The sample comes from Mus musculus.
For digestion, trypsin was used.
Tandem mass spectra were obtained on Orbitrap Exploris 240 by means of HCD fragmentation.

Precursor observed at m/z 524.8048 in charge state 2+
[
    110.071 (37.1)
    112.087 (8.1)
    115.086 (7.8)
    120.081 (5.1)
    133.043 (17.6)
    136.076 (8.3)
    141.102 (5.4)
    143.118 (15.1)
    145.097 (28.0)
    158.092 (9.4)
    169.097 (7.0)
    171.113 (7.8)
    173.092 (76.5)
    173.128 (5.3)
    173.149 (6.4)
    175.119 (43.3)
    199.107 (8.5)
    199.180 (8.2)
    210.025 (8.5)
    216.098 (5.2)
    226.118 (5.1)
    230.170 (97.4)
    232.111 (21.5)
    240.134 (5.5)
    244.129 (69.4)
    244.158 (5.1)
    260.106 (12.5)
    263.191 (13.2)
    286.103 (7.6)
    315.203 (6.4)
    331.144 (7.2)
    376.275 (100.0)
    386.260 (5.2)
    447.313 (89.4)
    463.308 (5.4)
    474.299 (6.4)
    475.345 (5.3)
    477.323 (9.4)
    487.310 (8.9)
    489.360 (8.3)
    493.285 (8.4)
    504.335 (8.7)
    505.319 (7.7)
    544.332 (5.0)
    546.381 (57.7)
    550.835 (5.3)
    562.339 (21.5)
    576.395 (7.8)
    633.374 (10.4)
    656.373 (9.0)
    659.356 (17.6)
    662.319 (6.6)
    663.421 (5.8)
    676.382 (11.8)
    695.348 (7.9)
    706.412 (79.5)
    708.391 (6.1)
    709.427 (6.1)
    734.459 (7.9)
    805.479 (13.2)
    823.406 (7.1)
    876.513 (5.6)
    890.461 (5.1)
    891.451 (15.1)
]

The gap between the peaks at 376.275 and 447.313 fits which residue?
The distance between the peaks is 71.038, which fits the residue mass of alanine (A), 71.037.

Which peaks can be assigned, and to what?
Imm-C(cam) (133.043); int(AV-28) (143.118); a2 (145.097); int(AV) (171.113); b2 (173.092); b3-18 (226.118); cleaved tag (230.170); int(VC[Carbamidomethyl]-28) (232.111); b3 (244.129); int(VC[Carbamidomethyl]) (260.106); int(AVC[Carbamidomethyl]) (331.144); y1 (376.275); y2 (447.313); y3 (546.381); y4 (706.412); y5 (805.479); y6 (876.513)

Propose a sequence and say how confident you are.
TAAVC[Carbamidomethyl]VAK[TMT6plex] (99%)

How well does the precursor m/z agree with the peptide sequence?
The theoretical m/z is 524.8048, which gives an error of +0.1 ppm.

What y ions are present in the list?
y1, y2, y3, y4, y5 and y6.

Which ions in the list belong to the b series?
b2 and b3.